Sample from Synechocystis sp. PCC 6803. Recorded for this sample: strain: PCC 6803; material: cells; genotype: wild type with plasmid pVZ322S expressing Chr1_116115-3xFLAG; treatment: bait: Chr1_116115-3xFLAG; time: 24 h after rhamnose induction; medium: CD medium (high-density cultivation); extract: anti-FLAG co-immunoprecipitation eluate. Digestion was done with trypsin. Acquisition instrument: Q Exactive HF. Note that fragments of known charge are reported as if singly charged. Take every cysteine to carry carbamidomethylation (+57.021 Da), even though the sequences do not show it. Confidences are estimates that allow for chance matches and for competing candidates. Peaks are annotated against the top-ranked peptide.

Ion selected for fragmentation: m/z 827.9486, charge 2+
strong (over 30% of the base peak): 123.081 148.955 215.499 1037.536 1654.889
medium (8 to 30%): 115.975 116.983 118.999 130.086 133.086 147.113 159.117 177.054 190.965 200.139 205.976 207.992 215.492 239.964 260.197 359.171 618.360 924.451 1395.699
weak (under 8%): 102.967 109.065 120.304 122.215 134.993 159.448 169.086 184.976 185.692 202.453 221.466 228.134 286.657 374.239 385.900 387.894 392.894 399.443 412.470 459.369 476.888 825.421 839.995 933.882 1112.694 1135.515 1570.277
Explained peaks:
  147.113 y(1) +K
  260.197 y(2) +I
  374.239 y(3) +N
  618.360 y(5) +PF
  228.134 b(2) +NL
  924.451 b(9)
  1037.536 b(10) +L
  1395.699 b(13) +PFN
  130.086 y(1)-NH3
  200.139 a(2)
  1654.889 precursor
  359.171 internal PFN
Proposed peptides:
- NLPGREAGELPFNIK	probable
PTMs: none; Theoretical neutral mass: 1653.8839 Da; Intensity explained: 44%; Bonds covered: 6 of 14; Precursor neutral mass: 1653.883 Da; Stretches of unproven order: N1-L2, P3-E9, P11-F12